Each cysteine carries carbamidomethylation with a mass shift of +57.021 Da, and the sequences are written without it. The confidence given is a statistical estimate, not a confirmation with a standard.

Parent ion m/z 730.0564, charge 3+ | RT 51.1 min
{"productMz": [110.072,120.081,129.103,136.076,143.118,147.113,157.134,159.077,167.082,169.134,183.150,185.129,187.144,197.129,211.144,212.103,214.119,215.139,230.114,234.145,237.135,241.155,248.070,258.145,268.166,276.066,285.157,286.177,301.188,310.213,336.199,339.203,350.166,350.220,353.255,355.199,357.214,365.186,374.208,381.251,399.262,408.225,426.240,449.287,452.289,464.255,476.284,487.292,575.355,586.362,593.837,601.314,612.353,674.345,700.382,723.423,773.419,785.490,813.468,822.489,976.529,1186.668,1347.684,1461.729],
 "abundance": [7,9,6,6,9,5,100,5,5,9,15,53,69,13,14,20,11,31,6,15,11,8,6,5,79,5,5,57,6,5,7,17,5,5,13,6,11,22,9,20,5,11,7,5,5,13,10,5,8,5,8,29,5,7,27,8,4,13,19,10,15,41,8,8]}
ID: AITIASAVN[+0.9840]CPLYIVHVMSK
Reliability: 99%
Modified residues: deamidation on N9 | Theoretical neutral mass: 2187.1432 Da | Precursor error: +1.9 ppm | Share of listed intensity explained: 79% | Backbone bonds with an ion: 13 of 19 | Protein match: Dihydropyrimidinase (DPYS, Q14117) | Species: Homo sapiens | Order taken from the database: A1-I2, A5-V8, N9-C10, P11-L12
Annotation: y1 = 147.11; y2 = 234.15; y3 = 365.19; y4 = 464.26; y5 = 601.31; y6 = 700.38; y7 = 813.47; y8 = 976.53; y10 = 1186.67; y10++ = 593.84; y12 = 1461.73; b2 = 185.13; b3 = 286.18; b4 = 399.26; y1-H2O = 129.10; b3-H2O = 268.17; b4-H2O = 381.25; b5-H2O = 452.29; a2 = 157.13; internal AS = 159.08; internal PL-CO = 183.15; internal IT-CO = 187.14; internal IT-H2O = 197.13; internal PL = 211.14; internal ASA-H2O = 212.10; internal IT = 215.14; internal ASA = 230.11; internal VH = 237.14; internal N[+0.9840]C-CO = 248.07; internal SAV = 258.15; internal N[+0.9840]C = 276.07; internal IVH = 350.22; internal PLY = 374.21; internal IVHV = 449.29; internal PLYI = 487.29; internal PLYIV = 586.36; internal PLYIVH = 723.42; imm(H) = 110.07; imm(Y) = 136.08

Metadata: This one is from Homo sapiens. Proteolytic enzyme: trypsin. The spectra were recorded with HCD fragmentation.